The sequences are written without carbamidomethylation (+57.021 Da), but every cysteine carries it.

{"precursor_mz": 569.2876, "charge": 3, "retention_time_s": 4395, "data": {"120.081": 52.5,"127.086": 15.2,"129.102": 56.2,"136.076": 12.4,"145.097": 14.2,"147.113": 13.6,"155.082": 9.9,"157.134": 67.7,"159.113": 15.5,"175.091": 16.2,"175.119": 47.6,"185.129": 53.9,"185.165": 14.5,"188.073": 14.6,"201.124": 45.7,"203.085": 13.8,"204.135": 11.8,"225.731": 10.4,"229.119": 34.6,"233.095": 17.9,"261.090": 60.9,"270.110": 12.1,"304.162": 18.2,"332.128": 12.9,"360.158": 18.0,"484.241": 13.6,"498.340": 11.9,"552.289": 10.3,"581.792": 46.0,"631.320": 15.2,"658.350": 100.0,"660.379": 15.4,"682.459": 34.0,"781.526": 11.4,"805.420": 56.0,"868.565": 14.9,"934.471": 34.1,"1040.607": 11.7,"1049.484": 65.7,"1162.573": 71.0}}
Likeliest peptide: LAMEVLDEFPKEER (99%)
Modifications: none | Precursor mass error: +1.0 ppm | Share of listed intensity explained: 74% | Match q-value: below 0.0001 | Protein match: Pentacotripeptide-repeat region of PRORP domain-containing protein (LOC101258511, A0A3Q7IPQ8) | Position in protein: 356-369 | Organism: Solanum lycopersicum
Fragment ions: Imm-F (120.081), a2 (157.134), int AM-CO (175.091), y1 (175.119), b2 (185.129), int EV-CO (201.124), int AM (203.085), int EV (229.119), int ME-CO (233.095), int ME (261.090), y2 (304.162), int AME (332.128), int MEV (360.158), int PKEE (484.241), y9++ (581.792), y10++ (631.320), y5 (658.350), y6 (805.420), y7 (934.471), y8 (1049.484), y9 (1162.573)

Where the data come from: Sample from Solanum lycopersicum. The protease used was trypsin. Data were collected on Q Exactive.